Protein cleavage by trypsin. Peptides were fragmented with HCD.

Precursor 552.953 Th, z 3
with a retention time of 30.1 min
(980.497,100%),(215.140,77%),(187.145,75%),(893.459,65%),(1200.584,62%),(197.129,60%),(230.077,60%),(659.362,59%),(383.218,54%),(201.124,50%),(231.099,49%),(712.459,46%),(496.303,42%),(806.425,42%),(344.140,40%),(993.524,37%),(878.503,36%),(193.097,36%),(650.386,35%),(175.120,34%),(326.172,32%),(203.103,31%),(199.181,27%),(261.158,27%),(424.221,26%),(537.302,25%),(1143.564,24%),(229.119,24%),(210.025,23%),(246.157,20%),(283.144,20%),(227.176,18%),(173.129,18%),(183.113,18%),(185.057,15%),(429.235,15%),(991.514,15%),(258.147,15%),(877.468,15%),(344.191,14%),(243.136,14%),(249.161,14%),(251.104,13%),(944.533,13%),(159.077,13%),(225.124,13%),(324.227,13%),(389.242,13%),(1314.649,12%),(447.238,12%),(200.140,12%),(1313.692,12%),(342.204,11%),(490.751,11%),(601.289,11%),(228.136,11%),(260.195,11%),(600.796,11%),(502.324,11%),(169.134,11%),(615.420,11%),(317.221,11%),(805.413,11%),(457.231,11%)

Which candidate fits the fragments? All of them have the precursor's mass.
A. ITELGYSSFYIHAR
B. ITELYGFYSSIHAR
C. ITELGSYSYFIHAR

A.

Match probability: 99%
Interpreted peaks: 175.120 = y1 | 187.145 = a2 | 197.129 = b2-H2O | 203.103 = internal-TE-CO | 215.140 = b2 | 225.124 = internal-EL-H2O | 231.099 = internal-TE | 243.136 = internal-EL | 246.157 = y2 | 251.104 = internal-YS | 326.172 = b3-H2O | 383.218 = y3 | 447.238 = y7++ | 490.751 = y8++ | 496.303 = y4 | 600.796 = y10++ | 659.362 = y5 | 806.425 = y6 | 893.459 = y7 | 980.497 = y8 | 1143.564 = y9 | 1200.584 = y10